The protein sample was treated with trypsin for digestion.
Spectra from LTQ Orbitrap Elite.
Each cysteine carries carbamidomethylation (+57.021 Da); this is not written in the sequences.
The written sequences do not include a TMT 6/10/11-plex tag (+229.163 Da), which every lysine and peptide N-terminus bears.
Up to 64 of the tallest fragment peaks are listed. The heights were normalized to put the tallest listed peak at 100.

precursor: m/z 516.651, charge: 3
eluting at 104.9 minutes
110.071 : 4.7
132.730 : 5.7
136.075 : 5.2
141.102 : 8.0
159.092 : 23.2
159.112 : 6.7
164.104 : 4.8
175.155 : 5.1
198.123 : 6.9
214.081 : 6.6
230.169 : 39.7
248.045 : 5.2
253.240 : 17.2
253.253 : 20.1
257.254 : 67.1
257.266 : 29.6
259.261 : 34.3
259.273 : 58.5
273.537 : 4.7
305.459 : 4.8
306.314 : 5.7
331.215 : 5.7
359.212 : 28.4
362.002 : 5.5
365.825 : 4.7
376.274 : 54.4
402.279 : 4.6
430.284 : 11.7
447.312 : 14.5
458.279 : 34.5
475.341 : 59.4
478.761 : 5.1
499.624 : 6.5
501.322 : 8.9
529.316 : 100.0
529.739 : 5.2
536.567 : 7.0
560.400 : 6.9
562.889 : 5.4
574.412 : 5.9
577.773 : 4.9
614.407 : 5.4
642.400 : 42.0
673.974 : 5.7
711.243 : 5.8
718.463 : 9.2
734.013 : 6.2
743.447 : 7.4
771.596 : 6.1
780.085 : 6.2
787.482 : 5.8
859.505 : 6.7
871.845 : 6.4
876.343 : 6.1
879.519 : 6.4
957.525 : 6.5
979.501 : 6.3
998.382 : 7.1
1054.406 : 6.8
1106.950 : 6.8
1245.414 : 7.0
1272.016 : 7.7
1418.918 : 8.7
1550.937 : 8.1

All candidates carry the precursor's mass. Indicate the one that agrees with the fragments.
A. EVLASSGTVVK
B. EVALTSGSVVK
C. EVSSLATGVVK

Answer: B
b and y ions matched to peaks: 6 for A, 9 for B and 5 for C.

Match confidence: confident
Assigned peaks:
230.169	cleaved tag
331.215	a1
359.212	b1
376.274	y1
430.284	a2
458.279	b2
475.341	y2
501.322	a3
529.316	b3
574.412	y3
614.407	a4
642.400	b4
718.463	y5
743.447	b5
787.482	y6-H2O